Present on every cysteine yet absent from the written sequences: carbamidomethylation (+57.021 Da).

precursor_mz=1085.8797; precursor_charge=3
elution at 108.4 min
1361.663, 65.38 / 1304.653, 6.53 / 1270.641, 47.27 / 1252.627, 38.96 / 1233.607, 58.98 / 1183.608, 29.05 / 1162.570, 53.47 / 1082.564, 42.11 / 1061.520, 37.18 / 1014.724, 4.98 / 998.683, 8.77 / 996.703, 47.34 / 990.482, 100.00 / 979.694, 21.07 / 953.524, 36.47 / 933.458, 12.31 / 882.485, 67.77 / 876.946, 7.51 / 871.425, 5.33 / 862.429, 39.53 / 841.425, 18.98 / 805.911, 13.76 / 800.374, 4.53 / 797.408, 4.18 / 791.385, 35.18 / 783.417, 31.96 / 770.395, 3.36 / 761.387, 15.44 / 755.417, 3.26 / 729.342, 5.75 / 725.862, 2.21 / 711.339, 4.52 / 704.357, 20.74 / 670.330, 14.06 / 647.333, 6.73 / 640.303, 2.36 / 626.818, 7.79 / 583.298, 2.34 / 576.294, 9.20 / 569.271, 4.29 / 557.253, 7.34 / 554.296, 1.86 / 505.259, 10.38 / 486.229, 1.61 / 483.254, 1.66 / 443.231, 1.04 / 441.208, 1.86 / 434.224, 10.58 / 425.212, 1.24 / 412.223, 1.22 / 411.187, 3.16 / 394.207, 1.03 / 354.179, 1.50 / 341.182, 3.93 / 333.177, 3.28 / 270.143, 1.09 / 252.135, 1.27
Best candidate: HYQQLLVAETSPTAAAAAAGAATAGAASGAAATGEK
Certainty: 0.99
Elemental formula: C138H223N41O50
Precursor mass error: +0.2 ppm
Cleavages seen: 27 of 35
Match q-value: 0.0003
Source protein: DUF1365-domain-containing protein (CHLRE_06g269300v5, A0A2K3DN87)
Protein positions: 240-275
Taxon: Chlamydomonas reinhardtii
Peak annotations:
1361.663, 65.38 <y17+> / 1304.653, 6.53 <y16+> / 1270.641, 47.27 <b11+> / 1252.627, 38.96 <b11-H2O+> / 1233.607, 58.98 <y15+> / 1183.608, 29.05 <b10+> / 1162.570, 53.47 <y14+> / 1082.564, 42.11 <b9+> / 1061.520, 37.18 <y13+> / 1014.724, 4.98 <unknown> / 998.683, 8.77 <unknown> / 996.703, 47.34 <unknown> / 990.482, 100.00 <y12+> / 979.694, 21.07 <unknown> / 953.524, 36.47 <b8+> / 933.458, 12.31 <y11+> / 882.485, 67.77 <b7+> / 876.946, 7.51 <b17++> / 871.425, 5.33 <unknown> / 862.429, 39.53 <y10+> / 841.425, 18.98 <b16++> / 805.911, 13.76 <b15++> / 800.374, 4.53 <unknown> / 797.408, 4.18 <b15-NH3++> / 791.385, 35.18 <y9+> / 783.417, 31.96 <b6+> / 770.395, 3.36 <b14++> / 761.387, 15.44 <b14-H2O++> / 755.417, 3.26 <a6+> / 729.342, 5.75 <unknown> / 725.862, 2.21 <b13-H2O++> / 711.339, 4.52 <unknown> / 704.357, 20.74 <y8+> / 670.330, 14.06 <b5+> / 647.333, 6.73 <y7+> / 640.303, 2.36 <unknown> / 626.818, 7.79 <b11-H2O++> / 583.298, 2.34 <b10-H2O++> / 576.294, 9.20 <y6+> / 569.271, 4.29 <unknown> / 557.253, 7.34 <b4+> / 554.296, 1.86 <unknown> / 505.259, 10.38 <y5+> / 486.229, 1.61 <unknown> / 483.254, 1.66 <internal PTAAAA> / 443.231, 1.04 <unknown> / 441.208, 1.86 <unknown> / 434.224, 10.58 <y4+> / 425.212, 1.24 <unknown> / 412.223, 1.22 <unknown> / 411.187, 3.16 <unknown> / 394.207, 1.03 <unknown> / 354.179, 1.50 <unknown> / 341.182, 3.93 <internal PTAA> / 333.177, 3.28 <y3+> / 270.143, 1.09 <internal PTA> / 252.135, 1.27 <internal PTA-H2O>

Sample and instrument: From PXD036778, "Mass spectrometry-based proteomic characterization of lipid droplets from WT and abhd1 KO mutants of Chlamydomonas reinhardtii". The sample originates from Chlamydomonas reinhardtii. Digest: trypsin. Mass spectrometer used: Q Exactive HF.